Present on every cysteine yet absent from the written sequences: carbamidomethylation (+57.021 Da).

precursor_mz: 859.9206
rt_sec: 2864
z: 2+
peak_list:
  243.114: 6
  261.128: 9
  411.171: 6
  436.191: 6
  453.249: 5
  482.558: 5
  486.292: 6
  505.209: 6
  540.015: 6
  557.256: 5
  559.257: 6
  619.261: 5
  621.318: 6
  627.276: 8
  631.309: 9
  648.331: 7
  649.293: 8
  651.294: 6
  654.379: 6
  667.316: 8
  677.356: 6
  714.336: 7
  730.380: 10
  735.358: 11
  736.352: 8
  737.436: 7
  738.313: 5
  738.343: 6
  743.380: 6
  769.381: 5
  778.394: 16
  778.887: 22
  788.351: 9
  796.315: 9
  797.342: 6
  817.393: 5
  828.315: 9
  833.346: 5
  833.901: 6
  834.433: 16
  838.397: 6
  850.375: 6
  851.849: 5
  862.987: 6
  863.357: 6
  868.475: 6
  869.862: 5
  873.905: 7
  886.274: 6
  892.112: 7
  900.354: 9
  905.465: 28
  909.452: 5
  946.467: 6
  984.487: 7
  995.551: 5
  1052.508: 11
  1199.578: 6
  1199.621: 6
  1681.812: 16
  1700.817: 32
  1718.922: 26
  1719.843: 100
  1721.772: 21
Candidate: YPASTFFAVSNSATQK
Probability correct: 0.99
Also possible: n/a
Modifications: none
Formula: C78H115N19O25
Calculated monoisotopic mass: 1717.8312 Da
Matched intensity: 22%
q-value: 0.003
From protein: Uncharacterized protein (CHLRE_09g398700v5, A0A2K3DCZ6)
Protein positions: 160-175
Observed mass: 1717.827 Da
Peaks accounted for:
648.331  y6
735.358  y7
834.433  y8
905.465  y9
1199.621  y11
778.394  y15²⁺
261.128  b2
667.316  b6
984.487  b9
631.309  y6-NH3
817.393  y8-NH3
769.381  y15-H2O²⁺
243.114  b2-H2O
649.293  b6-H2O

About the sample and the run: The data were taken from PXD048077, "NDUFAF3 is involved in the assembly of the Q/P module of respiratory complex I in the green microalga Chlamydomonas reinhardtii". Taxon: Chlamydomonas reinhardtii. Recorded for this sample: material: purified mitochondria; extract: immunoprecipitation eluate. For digestion, trypsin was used. Instrument = Q Exactive.